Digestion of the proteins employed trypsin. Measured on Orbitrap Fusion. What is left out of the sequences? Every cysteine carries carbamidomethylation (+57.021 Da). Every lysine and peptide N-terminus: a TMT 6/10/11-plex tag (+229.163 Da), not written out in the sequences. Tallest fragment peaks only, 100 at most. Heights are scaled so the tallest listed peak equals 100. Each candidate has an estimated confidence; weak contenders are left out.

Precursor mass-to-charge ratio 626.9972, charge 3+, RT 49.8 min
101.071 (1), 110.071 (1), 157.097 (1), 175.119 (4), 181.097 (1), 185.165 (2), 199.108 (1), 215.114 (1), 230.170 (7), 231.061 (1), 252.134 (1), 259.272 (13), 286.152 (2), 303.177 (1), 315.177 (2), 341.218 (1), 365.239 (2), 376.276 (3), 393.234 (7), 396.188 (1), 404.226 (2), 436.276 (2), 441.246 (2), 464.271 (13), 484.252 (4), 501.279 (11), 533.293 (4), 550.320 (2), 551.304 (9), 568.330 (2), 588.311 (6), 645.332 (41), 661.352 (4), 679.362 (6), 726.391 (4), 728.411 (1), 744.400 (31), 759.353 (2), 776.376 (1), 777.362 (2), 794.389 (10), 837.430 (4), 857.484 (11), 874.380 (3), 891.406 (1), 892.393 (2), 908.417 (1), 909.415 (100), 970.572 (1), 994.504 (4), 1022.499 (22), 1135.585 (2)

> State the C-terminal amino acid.
Arginine, written R.

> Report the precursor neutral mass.
1877.970 Da = 3 × (m/z − 1.00728).

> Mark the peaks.
175.12 [y1] | 303.18 [y3] | 404.23 [y4] | 501.28 [y5] | 588.31 [y6] | 645.33 [y7] | 744.40 [y8] | 857.48 [y9] | 970.57 [y10] | 393.23 [b1] | 464.27 [b2] | 551.30 [b3] | 679.36 [b4] | 794.39 [b5] | 909.42 [b6] | 1022.50 [b7] | 1135.59 [b8] | 215.11 [y2-NH3] | 286.15 [y3-NH3] | 484.25 [y5-NH3] | 726.39 [y8-H2O] | 533.29 [b3-H2O] | 661.35 [b4-H2O] | 776.38 [b5-H2O] | 777.36 [b5-NH3] | 891.41 [b6-H2O] | 892.39 [b6-NH3] | 365.24 [a1] | 436.28 [a2] | 994.50 [a7] | 157.10 [int(VG)] | 181.10 [int(PT-H2O)] | 199.11 [int(PT)] | 231.06 [int(DD)] | 101.07 [imm(Q)] | 230.17 [cleaved tag]

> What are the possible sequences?
YASQDDIIVGSPTAGR
Reliability: 99%

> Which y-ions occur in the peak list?
y1, y3, y4, y5, y6, y7, y8, y9 and y10.

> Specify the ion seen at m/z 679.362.
The ion b4 accounts for m/z 679.362: the first 4 residues (YASQ), charge 1+.

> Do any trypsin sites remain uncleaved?
No missed cleavages.

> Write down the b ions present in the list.
b1, b2, b3, b4, b5, b6, b7 and b8.